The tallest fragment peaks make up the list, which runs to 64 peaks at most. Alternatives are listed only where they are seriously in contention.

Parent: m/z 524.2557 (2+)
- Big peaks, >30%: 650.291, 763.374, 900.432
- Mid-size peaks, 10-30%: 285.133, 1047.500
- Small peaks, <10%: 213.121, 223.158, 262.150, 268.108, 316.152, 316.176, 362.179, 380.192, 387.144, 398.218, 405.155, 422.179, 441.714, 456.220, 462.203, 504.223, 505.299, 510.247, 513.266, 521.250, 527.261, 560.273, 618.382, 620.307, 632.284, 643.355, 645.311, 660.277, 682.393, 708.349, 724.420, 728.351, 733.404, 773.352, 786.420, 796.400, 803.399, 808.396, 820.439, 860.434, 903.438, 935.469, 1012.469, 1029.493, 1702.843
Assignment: FHLEVC[Carbamidomethyl]SR
Match probability: 99%
Cleavages seen: 6 of 7 | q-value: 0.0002 | Residues the ladder does not order: S7-R8
Annotation: y(2) 262.150; b(2) 285.133; int(HLE-H2O) 362.179; int(HLE) 380.192; b(3) 398.218; y(3)-NH3 405.155; y(3) 422.179; y(7)-H2O++ 441.714; y(4)-NH3 504.223; y(4) 521.250; b(4) 527.261; y(5)-H2O 632.284; y(5) 650.291; y(6) 763.374; y(7) 900.432; parent 1047.500

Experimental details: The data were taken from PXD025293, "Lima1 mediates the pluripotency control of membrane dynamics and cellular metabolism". The biological material was derived from Mus musculus. Conditions of this sample: treatment: proximity-dependent biotinylation of Lima1 interactors; extract: anti-biotin antibody enrichment of biotinylated peptides. The digestion used trypsin. Note that the instrument was timsTOF Pro. Where isotope peaks gave a fragment's charge, it was converted to its singly charged m/z.